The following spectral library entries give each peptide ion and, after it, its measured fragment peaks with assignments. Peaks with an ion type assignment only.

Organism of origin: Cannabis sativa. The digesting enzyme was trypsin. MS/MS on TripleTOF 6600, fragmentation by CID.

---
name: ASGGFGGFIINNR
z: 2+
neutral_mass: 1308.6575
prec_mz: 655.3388
ms2:
  120.081: 20  # immonium F
  131.083: 5  # a2
  141.070: 2  # b2-H2O
  145.064: 2  # int(SG)
  158.093: 3  # y1-NH3
  159.078: 2  # b2
  175.121: 7  # y1
  202.083: 5  # int(SGG)
  255.111: 3  # b4-H2O
  262.119: 7  # int(GGF)
  272.141: 2  # y2-NH3
  273.121: 12  # b4
  349.146: 2  # int(SGGF)
  386.179: 6  # y3-NH3
  392.190: 8  # a5
  402.171: 2  # b5-H2O
  403.201: 16  # y3
  420.182: 2  # b5
  499.243: 2  # y4-NH3
  516.292: 26  # y4
  629.367: 22  # y5
  646.340: 2  # prec-H2O 2+
  663.269: 2  # b8-H2O
  776.440: 18  # y6
  833.466: 35  # y7
  873.457: 3  # y8-NH3
  890.485: 100  # y8
  1037.561: 15  # y9
  1094.559: 4  # y10
  1151.587: 11  # y11
  1238.662: 3  # y12
Est. probability: 99%

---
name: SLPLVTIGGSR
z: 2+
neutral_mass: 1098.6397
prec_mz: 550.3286
ms2:
  173.128: 36  # a2
  175.119: 7  # y1
  183.150: 32  # int(LP-CO)
  201.120: 12  # b2
  211.144: 41  # int(LP)
  298.182: 3  # b3
  310.214: 12  # int(PLV)
  319.164: 4  # y3
  376.194: 12  # y4
  393.250: 7  # b4-H2O
  411.260: 15  # b4
  450.276: 42  # y9 2+
  489.266: 7  # y5
  573.279: 3  # y6-NH3
  590.334: 31  # y6
  611.360: 3  # b6
  689.399: 100  # y7
  802.471: 34  # y8
  881.523: 6  # y9-H2O
  899.527: 87  # y9
Est. probability: 99%

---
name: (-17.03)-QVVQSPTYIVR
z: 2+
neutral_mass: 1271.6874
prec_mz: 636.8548
ms2:
  101.074: 6  # immonium Q
  112.087: 3  # immonium R-NH3
  136.078: 10  # immonium Y
  175.122: 14  # y1
  183.117: 2  # a2
  211.108: 4  # b2
  216.100: 5  # int(QS)
  228.135: 16  # int(VQ)
  274.192: 5  # y2
  282.184: 7  # a3
  310.175: 8  # b3
  315.166: 3  # int(VQS)
  327.207: 3  # int(VVQ)
  387.279: 3  # y3
  438.242: 3  # b4
  473.271: 3  # y8-H2O 2+
  525.265: 3  # b5
  550.338: 9  # y4
  651.386: 5  # y5
  748.438: 100  # y6
  749.451: 3  # y6 M+1
  817.488: 3  # y7-H2O
  835.470: 75  # y7
  836.459: 7  # y7 M+1
  945.535: 4  # y8-H2O
  946.497: 8  # y8-NH3
  963.536: 22  # y8
Est. probability: 99%